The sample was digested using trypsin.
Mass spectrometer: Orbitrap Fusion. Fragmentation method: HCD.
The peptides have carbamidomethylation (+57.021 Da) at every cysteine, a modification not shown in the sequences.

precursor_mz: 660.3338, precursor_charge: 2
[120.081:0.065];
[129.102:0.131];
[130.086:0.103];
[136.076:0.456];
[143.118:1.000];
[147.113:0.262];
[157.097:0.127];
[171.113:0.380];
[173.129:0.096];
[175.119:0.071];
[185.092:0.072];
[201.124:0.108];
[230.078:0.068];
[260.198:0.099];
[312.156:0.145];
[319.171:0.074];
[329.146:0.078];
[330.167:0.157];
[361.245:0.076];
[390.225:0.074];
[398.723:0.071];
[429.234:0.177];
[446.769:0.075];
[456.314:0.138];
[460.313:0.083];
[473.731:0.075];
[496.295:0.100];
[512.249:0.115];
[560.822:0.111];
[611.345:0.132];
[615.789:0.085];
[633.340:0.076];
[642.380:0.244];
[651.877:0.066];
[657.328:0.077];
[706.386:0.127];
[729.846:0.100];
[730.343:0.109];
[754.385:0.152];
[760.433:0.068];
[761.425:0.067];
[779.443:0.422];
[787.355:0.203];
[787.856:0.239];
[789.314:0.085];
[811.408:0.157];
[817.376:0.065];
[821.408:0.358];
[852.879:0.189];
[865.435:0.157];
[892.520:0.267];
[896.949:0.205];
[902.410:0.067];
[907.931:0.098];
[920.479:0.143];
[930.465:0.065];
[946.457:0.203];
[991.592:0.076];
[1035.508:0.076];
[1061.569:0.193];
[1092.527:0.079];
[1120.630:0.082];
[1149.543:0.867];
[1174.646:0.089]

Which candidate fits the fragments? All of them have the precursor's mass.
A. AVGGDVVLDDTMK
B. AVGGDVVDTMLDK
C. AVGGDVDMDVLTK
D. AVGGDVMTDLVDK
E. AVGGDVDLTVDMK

Best fit: C

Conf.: fairly confident
Marked peaks: y1 +K (147.113); y3 +LT (361.245); y4 +V (460.313); y6 +MD (706.386); y7 +D (821.408); y8 +V (920.479); y9 +D (1035.508); y10 +G (1092.527); y11 +G (1149.543); b2 +AV (171.113); y1-H2O (129.102); y1-NH3 (130.086); a2 (143.118); int GGD (230.078); int VGGD (329.146); int DVLT (429.234)